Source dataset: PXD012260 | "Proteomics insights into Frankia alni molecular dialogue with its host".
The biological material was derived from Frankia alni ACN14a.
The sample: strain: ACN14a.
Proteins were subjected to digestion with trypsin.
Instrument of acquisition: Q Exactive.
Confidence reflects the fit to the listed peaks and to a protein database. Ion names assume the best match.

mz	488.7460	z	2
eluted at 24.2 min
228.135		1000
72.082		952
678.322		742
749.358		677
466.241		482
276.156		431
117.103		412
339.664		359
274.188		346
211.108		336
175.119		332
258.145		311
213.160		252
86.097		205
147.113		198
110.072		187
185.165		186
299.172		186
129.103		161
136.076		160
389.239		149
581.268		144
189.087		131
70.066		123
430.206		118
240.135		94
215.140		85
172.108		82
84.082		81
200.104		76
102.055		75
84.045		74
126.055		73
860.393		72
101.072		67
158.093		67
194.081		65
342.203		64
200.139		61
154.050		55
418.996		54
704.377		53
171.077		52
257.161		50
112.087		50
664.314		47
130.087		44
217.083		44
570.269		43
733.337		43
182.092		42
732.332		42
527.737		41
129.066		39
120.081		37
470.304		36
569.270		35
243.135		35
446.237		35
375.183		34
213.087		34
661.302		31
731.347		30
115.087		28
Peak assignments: 175.119 [y1 +R]; 466.241 [y4 +GSF]; 581.268 [y5 +D]; 678.322 [y6 +P]; 339.664 [y6++]; 749.358 [y7 +A]; 375.183 [y7++]; 228.135 [b2 +VQ]; 299.172 [b3 +A]; 158.093 [y1-NH3]; 731.347 [y7-H2O]; 732.332 [y7-NH3]; 860.393 [y8-NH3]; 430.206 [y8-H2O++]; 211.108 [b2-NH3]; 200.139 [a2]; 172.108 [QA-CO internal]; 200.104 [QA internal]; 213.087 [PD internal]; 70.066 [imm P]; 72.082 [imm V]; 84.045 [imm Q-NH3]; 101.072 [imm Q]; 112.087 [imm R-NH3]; 120.081 [imm F]
Shortlist:
- VQAPDGSFR [secure]
PTMs: none | Molecular formula: C42H65N13O14 | Calculated mass: 975.4774 Da | Mass error: +0.1 ppm | Bond coverage: 5 of 8 | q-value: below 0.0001 | Neutral mass: 975.477 Da